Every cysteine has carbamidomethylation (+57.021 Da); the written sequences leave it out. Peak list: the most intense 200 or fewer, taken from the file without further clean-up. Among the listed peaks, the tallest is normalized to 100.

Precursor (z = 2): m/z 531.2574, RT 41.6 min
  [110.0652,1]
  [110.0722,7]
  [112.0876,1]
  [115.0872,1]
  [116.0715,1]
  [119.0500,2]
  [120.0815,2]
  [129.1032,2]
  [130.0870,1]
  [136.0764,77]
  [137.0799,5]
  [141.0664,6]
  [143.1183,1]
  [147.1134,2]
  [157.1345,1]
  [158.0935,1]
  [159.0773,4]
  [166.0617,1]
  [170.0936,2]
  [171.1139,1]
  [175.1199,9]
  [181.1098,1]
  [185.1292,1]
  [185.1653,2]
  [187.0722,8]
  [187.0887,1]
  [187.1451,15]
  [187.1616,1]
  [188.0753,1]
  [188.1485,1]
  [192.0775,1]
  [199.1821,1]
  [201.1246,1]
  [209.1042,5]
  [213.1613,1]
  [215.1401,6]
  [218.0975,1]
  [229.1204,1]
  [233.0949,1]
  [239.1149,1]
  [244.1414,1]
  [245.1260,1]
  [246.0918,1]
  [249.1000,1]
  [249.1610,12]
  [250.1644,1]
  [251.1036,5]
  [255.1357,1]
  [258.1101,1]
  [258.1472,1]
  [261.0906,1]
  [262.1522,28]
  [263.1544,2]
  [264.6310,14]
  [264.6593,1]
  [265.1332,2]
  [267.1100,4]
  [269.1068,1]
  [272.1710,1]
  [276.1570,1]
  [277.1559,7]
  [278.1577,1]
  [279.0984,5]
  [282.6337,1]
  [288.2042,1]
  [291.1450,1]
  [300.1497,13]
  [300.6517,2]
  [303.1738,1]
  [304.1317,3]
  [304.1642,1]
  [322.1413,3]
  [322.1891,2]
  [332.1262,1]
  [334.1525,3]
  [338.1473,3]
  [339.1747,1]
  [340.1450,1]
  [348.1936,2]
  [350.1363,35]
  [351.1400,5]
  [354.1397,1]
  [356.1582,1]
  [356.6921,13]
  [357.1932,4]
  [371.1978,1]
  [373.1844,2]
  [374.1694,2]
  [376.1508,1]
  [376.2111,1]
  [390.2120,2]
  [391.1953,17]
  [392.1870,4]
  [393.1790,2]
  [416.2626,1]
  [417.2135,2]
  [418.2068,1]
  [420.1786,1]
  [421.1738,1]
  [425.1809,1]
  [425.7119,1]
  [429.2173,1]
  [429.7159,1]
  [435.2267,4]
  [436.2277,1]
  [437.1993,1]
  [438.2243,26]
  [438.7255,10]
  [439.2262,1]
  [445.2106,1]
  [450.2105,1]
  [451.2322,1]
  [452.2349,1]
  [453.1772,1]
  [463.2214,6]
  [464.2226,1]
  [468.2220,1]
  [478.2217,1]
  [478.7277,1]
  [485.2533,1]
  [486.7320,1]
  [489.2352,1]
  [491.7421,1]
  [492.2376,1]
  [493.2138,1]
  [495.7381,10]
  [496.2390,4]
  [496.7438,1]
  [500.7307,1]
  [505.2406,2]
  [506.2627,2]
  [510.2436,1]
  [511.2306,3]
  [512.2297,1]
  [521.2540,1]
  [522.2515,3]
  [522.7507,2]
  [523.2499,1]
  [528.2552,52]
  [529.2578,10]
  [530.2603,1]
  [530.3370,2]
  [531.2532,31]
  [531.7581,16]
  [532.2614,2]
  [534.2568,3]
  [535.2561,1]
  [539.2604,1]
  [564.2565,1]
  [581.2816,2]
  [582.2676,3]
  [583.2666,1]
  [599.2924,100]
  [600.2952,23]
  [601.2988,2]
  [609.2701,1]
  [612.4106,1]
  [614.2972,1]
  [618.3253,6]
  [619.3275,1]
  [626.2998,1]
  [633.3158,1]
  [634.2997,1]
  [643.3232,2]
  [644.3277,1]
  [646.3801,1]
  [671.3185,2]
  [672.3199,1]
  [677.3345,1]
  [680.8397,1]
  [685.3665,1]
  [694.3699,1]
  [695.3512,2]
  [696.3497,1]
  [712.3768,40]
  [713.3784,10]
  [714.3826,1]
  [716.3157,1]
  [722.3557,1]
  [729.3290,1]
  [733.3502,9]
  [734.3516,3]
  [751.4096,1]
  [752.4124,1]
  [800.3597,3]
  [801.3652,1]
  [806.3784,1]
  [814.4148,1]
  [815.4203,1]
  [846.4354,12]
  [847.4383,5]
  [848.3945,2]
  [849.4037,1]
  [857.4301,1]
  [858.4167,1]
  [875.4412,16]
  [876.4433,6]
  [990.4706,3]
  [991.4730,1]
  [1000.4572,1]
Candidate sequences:
1. ADYLAHESR (prob. 99%)
Mods: none
Mass error: +6.1 ppm
Bonds covered: 8 of 8
Taxon: Homo sapiens
Matched peaks:
175.1199  y1 +R
262.1522  y2 +S
391.1953  y3 +E
528.2552  y4 +H
264.6310  y4++
599.2924  y5 +A
300.1497  y5++
712.3768  y6 +L
356.6921  y6++
875.4412  y7 +Y
438.2243  y7++
990.4706  y8 +D
495.7381  y8++
187.0722  b2 +AD
350.1363  b3 +Y
463.2214  b4 +L
534.2568  b5 +A
671.3185  b6 +H
800.3597  b7 +E
158.0935  y1-NH3
244.1414  y2-H2O
245.1260  y2-NH3
373.1844  y3-H2O
374.1694  y3-NH3
510.2436  y4-H2O
511.2306  y4-NH3
581.2816  y5-H2O
582.2676  y5-NH3
291.1450  y5-H2O++
694.3699  y6-H2O
695.3512  y6-NH3
857.4301  y7-H2O
858.4167  y7-NH3
429.2173  y7-H2O++
486.7320  y8-H2O++
332.1262  b3-H2O
445.2106  b4-H2O
159.0773  a2
322.1413  a3
435.2267  a4
506.2627  a5
643.3232  a6
522.2515  p-H2O++
531.2532  p++
157.1345  int(LA-CO)
181.1098  int(AH-CO)
185.1292  int(LA)
209.1042  int(AH)
239.1149  int(HE-CO)
249.1000  int(HE-H2O)
249.1610  int(YL-CO)
251.1036  int(DY-CO)
267.1100  int(HE)
277.1559  int(YL)
279.0984  int(DY)
322.1891  int(LAH)
338.1473  int(AHE)
348.1936  int(YLA)
354.1397  int(HES)
425.1809  int(AHES)
451.2322  int(LAHE)
485.2533  int(YLAH)
110.0722  imm. H
112.0876  imm. R-NH3
136.0764  imm. Y
137.0799  imm. Y isotope
250.1644  int(YL-CO) isotope
263.1544  y2 isotope
265.1332  y4++ isotope
278.1577  int(YL) isotope
300.6517  y5++ isotope
351.1400  b3 isotope
357.1932  y6++ isotope
436.2277  a4 isotope
438.7255  y7++ isotope
439.2262  y7++ 2nd isotope
452.2349  int(LAHE) isotope
464.2226  b4 isotope
496.2390  y8++ isotope
496.7438  y8++ 2nd isotope
512.2297  y4-NH3 isotope
522.7507  p-H2O++ isotope
523.2499  p-H2O++ 2nd isotope
529.2578  y4 isotope
530.2603  y4 2nd isotope
531.7581  p++ isotope
532.2614  p++ 2nd isotope
535.2561  b5 isotope
583.2666  y5-NH3 isotope
600.2952  y5 isotope
601.2988  y5 2nd isotope
644.3277  a6 isotope
672.3199  b6 isotope
696.3497  y6-NH3 isotope
713.3784  y6 isotope
714.3826  y6 2nd isotope
801.3652  b7 isotope
876.4433  y7 isotope
991.4730  y8 isotope

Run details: The sample analysed here came from Homo sapiens. Which fragmentation method? HCD.